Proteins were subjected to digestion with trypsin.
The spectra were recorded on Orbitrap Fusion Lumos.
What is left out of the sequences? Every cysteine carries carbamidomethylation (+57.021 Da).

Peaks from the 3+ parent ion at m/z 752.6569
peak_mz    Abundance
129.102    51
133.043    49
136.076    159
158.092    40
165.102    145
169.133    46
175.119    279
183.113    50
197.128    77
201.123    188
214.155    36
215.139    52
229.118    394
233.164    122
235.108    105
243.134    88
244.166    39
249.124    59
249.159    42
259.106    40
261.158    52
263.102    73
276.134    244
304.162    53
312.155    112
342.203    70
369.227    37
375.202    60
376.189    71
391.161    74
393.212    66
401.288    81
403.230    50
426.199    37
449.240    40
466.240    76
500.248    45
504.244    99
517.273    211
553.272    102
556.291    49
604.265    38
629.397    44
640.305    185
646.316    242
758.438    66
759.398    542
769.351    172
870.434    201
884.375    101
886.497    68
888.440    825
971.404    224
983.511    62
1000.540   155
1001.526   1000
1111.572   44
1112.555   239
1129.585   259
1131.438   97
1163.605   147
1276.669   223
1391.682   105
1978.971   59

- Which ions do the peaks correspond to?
  imm C(cam) = 133.043, imm Y = 136.076, y1-NH3 = 158.092, y1 = 175.119, a2 = 233.164, b2 = 261.158, b3 = 375.202, y4 = 466.240, y5 = 553.272, y6 = 640.305, y7 = 769.351, y8 = 884.375, y9 = 971.404, y10 = 1131.438

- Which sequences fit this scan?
  FINPVDYEFCSDESSGSFR
Conf.: confident, 99%
Probable second peptide in the scan: LDFQLELENVER, 2+, precursor 752.89. Ions: b2 = 229.118, y2 = 304.162, b3 = 376.189, y3 = 403.230, b4 = 504.244, y4 = 517.273, y5 = 646.316, y6 = 759.398, y7 = 888.440, y8 = 1001.526, y9 = 1129.585, y11 = 1391.682